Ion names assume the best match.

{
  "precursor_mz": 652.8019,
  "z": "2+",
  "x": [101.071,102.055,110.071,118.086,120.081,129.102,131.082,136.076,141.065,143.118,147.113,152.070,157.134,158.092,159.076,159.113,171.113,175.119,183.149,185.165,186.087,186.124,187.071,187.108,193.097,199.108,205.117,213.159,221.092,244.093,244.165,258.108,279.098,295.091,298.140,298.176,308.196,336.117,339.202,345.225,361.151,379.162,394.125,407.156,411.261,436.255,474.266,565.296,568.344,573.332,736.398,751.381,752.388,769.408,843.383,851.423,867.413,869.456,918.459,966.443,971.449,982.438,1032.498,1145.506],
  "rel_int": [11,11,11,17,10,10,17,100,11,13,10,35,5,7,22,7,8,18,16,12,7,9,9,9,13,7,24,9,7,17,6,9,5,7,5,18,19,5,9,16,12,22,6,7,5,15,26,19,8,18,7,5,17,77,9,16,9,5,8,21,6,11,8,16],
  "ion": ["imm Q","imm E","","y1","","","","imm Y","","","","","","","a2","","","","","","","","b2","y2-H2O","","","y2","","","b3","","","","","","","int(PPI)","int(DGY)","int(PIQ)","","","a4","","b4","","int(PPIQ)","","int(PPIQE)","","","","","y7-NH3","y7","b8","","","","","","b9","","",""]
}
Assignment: ADGYEPPIQESV [high, 99%]
Mods: none
Chemical formula: C57H85N13O22
Precursor error: -3.0 ppm
Bond coverage: 8 of 11
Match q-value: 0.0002
Observed mass: 1303.589 Da
Residues the ladder does not order: A1-D2, P6-I8

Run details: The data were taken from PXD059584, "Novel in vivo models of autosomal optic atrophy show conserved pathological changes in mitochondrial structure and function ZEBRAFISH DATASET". The biological material was derived from Danio rerio. The study tests how loss of Opa1, the gene behind autosomal optic atrophy, affects mitochondrial proteins in vivo, using zebrafish opa1 crispant larvae. Heads of opa1 crispant and buffer-injected control larvae at about 123 hours post fertilisation were compared by label-free proteomics. Conditions of this sample: material: larval heads. The protease used was trypsin. The instrument used was Q Exactive. Note that fragments of known charge are reported as if singly charged.